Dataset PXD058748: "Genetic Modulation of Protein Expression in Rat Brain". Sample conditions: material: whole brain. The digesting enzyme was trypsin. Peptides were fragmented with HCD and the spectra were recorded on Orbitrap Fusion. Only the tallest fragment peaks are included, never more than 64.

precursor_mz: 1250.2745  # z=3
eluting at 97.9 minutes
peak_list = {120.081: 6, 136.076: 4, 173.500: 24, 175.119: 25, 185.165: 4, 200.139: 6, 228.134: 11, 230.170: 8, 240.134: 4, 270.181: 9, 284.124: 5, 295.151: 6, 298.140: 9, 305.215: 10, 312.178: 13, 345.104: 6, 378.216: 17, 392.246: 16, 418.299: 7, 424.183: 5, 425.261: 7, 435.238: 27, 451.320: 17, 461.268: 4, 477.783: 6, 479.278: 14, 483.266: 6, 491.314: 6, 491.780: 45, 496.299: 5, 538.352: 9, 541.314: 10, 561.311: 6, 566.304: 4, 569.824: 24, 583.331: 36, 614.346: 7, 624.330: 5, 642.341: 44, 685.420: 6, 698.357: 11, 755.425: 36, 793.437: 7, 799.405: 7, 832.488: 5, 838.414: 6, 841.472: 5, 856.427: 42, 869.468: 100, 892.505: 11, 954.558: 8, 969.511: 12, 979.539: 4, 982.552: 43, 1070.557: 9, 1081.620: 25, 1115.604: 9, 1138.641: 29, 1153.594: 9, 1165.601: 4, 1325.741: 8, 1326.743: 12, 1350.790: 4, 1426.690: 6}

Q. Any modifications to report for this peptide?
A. Yes, it bears a TMTpro tag on the N-terminus, carbamidomethylation on C18 and oxidation on M22.

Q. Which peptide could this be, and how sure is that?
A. [TMTpro]-SSYLNIVGLVGSIDNDFC[Carbamidomethyl]GTDM[Oxidation]TIGTDSALHR
Estimated probability: 0.99

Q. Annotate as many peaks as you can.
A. b5 (869.47) | b3 (642.34) | b6 (982.55) | y8 (856.43) | b4 (755.43) | y5 (583.33) | b8 (1138.64) | y1 (175.12) | b7 (1081.62) | b1 (392.25) | b2 (479.28) | y2 (312.18) | y9 (969.51) | y6 (698.36) | internal LN (228.13) | whole tag (305.22) | internal IVG (270.18) | y11-CH4SO (1153.59) | y10 (1070.56) | a6 (954.56) | a3 (614.35) | y7 (799.41) | y3 (425.26) | internal DND (345.10) | internal LN-CO (200.14) | y14-CH4SO (1426.69) | y2-NH3 (295.15) | y8-H2O (838.41) | immonium F (120.08) | y4 (496.30) | b3-H2O (624.33) | a5 (841.47) | b2-H2O (461.27) | y5-NH3 (566.30) | b10 (1350.79) | immonium Y (136.08)